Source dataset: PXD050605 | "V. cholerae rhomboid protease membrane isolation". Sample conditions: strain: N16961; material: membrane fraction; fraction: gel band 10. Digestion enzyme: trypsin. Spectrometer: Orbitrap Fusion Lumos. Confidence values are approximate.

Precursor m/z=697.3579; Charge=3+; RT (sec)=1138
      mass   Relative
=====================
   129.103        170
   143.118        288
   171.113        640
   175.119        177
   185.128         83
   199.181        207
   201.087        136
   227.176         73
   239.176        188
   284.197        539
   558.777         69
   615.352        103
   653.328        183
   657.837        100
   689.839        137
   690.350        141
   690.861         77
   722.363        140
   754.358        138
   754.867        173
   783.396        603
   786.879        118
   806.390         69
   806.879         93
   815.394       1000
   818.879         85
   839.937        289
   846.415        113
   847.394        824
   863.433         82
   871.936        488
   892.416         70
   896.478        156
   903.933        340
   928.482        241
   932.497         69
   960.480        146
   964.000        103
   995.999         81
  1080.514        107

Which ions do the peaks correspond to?
143.118 a2, 171.113 b2, 175.119 y1, 284.197 b3, 558.777 y9 2+, 657.837 y11-CH4SO 2+, 689.839 y11 2+, 722.363 y12-CH4SO 2+, 754.358 y12 2+, 786.879 y13-CH4SO 2+, 815.394 y14-CH4SO 2+, 818.879 y13 2+, 847.394 y14 2+, 871.936 y15-CH4SO 2+, 903.933 y15 2+, 928.482 y16-CH4SO 2+, 960.480 y16 2+, 964.000 y17-CH4SO 2+, 995.999 y17 2+

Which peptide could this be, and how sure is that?
* VALLGEEYVGM(+15.99)RPTM(+15.99)HVR - secure, 98%

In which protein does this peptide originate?
Na(+)-translocating NADH-quinone reductase subunit A (nqrA, Q9KPS1), residues 29 to 46.

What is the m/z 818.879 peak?
m/z 818.879 is assigned as y13 2+, that is, the last 13 residues (EEYVGMRPTMHVR), charge 2+.

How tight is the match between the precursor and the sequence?
m/z calculated: 697.3556. Resulting error: +3.3 ppm.

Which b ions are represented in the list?
b2 and b3.